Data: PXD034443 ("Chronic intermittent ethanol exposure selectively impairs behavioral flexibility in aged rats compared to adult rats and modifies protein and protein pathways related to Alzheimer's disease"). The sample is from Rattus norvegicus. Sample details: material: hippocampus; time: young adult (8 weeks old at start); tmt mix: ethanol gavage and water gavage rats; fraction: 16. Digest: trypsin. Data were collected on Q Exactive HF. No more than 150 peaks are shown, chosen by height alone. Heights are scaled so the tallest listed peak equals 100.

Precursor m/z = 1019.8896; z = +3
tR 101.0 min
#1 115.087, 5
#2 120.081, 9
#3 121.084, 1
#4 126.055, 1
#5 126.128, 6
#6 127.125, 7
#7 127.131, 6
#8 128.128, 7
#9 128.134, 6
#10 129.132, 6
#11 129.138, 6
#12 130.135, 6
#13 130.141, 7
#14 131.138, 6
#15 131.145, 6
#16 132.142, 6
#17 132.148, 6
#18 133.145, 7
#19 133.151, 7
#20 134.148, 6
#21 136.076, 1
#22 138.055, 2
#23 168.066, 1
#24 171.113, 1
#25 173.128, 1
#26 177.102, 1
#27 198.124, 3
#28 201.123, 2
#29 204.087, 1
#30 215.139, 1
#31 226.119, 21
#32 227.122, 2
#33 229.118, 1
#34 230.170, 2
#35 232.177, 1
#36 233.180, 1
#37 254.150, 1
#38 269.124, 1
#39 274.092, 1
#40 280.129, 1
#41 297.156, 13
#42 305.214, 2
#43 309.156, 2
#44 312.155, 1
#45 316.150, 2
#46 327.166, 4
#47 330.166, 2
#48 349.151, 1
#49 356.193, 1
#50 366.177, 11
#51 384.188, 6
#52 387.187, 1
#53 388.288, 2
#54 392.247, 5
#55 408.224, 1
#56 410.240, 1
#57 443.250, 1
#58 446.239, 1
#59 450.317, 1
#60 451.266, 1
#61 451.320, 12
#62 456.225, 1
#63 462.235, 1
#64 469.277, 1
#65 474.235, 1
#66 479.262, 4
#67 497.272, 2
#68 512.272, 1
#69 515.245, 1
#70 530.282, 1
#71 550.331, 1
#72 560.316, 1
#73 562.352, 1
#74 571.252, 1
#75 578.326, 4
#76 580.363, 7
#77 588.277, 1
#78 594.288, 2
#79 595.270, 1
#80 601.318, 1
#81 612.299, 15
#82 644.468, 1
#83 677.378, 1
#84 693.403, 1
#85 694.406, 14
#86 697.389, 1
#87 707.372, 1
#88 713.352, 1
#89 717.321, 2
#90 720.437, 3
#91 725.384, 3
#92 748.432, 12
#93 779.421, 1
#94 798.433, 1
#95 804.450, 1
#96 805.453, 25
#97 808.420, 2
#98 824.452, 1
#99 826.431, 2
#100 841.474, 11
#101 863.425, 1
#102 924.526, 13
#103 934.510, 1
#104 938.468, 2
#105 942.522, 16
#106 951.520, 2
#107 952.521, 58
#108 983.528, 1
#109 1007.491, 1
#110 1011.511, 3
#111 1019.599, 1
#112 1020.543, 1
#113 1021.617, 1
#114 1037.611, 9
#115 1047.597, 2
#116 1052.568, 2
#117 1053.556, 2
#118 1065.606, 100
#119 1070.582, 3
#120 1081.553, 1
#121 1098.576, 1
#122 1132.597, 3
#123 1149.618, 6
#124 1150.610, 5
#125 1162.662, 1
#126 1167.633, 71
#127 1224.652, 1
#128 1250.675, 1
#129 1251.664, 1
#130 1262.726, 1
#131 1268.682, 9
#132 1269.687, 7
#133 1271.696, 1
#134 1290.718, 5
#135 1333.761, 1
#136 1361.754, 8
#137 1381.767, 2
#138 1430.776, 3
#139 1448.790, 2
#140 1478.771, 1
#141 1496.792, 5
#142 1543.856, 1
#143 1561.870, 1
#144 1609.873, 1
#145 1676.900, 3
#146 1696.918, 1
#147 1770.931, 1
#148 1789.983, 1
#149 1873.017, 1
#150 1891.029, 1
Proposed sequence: (+304.21)-SWGLGFLPQASIDLTPQTFNEK(+304.21)
Certainty: very high
Mods: a TMTpro tag on the N-terminus and a TMTpro tag on K22
Calculated mass: 3056.6468 Da
Precursor mass error: +0.0 ppm
Backbone bonds with an ion: 20 of 21
Protein match: DnaJ homolog subfamily C member 10 (Dnajc10, Q498R3)
Position in protein: 662-683
Organism: Rattus norvegicus
Precursor neutral mass: 3056.647 Da
Fragment ions: b7+ 1065.606, y7+ 1167.633, b6+ 952.521, b5+ 805.453, internal PQ 226.119, y5+ 942.522, internal PQASID 612.299, y3+ 694.406, a6+ 924.526, internal PQA 297.156, y1+ 451.320, b4+ 748.432, y4+ 841.474, y8+ 1268.682, Imm-F 120.081, a7+ 1037.611, b10+ 1361.754, y2+ 580.363, reporter 133.145, y8+ iso1 1269.687, reporter 127.125, reporter 130.141, reporter 133.151, reporter 128.128, reporter 131.145, y7-H2O+ 1149.618, reporter 130.135, reporter 129.132, reporter 126.128, reporter 129.138, reporter 127.131, reporter 128.134, reporter 131.138, reporter 132.148, reporter 134.148, reporter 132.142, internal PQAS 384.188, b9+ 1290.718, y10+ 1496.792, b1+ 392.247, internal TPQ 327.166, b2+ 578.326, internal PQ-CO 198.124, y6+ 1070.582, b13+ 1676.900, a4+ 720.437, b11-H2O+ 1430.776, y9+ 1381.767, intact tag 305.214, internal TPQ-H2O 309.156, internal DLT 330.166, b11+ 1448.790, internal PQTFNE 717.321, internal SID 316.150, y6-H2O+ 1052.568, internal PQASI 497.272, internal SI 201.123, b7-H2O+ 1047.597, internal PQ iso1 227.122, b15+ 1891.029, y2-H2O+ 562.352, y10-H2O+ 1478.771, internal ASID 387.187, internal ID 229.118, y12+ 1696.918, internal LT 215.139, y8-NH3+ 1251.664, y3-NH3+ 677.378, internal PQTF 474.235, a2+ 550.331, b12+ 1561.870, b14+ 1789.983, internal SI-CO 173.128, internal DLT-H2O 312.155, a9+ 1262.726, b6-H2O+ 934.510, a10+ 1333.761, internal LPQA 410.240, b15-H2O+ 1873.017, internal PQTFN 588.277, b2-H2O+ 560.316, y8-H2O+ 1250.675, b12-H2O+ 1543.856, Imm-F iso1 121.084, y11+ 1609.873, b8+ 1162.662, internal IDLT 443.250, y4-NH3+ 824.452, internal GL 171.113